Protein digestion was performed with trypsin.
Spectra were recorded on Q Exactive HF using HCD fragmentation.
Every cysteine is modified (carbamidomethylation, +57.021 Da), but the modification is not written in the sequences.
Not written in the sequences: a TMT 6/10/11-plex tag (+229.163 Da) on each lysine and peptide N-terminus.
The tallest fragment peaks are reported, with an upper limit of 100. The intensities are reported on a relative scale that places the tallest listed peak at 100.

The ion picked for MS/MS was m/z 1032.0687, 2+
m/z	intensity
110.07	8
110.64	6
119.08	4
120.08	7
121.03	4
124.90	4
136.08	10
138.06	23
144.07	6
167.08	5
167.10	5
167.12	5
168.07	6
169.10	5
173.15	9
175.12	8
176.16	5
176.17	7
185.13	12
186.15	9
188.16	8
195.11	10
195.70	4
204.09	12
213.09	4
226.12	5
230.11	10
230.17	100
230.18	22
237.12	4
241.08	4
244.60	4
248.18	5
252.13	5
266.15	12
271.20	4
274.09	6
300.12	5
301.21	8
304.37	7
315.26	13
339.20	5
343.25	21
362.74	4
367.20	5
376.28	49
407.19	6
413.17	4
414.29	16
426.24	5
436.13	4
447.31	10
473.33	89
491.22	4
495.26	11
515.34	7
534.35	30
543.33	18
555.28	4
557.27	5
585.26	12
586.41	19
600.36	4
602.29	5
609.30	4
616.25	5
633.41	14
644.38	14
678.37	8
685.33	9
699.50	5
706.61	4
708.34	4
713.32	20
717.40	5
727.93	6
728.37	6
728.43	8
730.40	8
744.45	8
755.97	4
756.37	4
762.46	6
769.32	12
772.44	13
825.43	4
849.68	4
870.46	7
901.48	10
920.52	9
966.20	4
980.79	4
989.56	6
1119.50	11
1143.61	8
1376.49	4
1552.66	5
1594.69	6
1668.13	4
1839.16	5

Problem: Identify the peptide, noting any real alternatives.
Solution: LAETQEEISAEVSAK
Probability: 99%

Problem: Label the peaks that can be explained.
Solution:
230.17	intact tag
315.26	a1
343.25	b1
376.28	y1
414.29	b2
447.31	y2
515.34	a3
534.35	y3
543.33	b3
633.41	y4
644.38	b4
744.45	y5-H2O
762.46	y5
772.44	b5
825.43	y13^2+
901.48	b6
920.52	y7
1143.61	b8

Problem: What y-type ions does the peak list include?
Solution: y1, y2, y3, y4, y5, y7 and y13.

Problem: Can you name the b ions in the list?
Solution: b1, b2, b3, b4, b5, b6 and b8.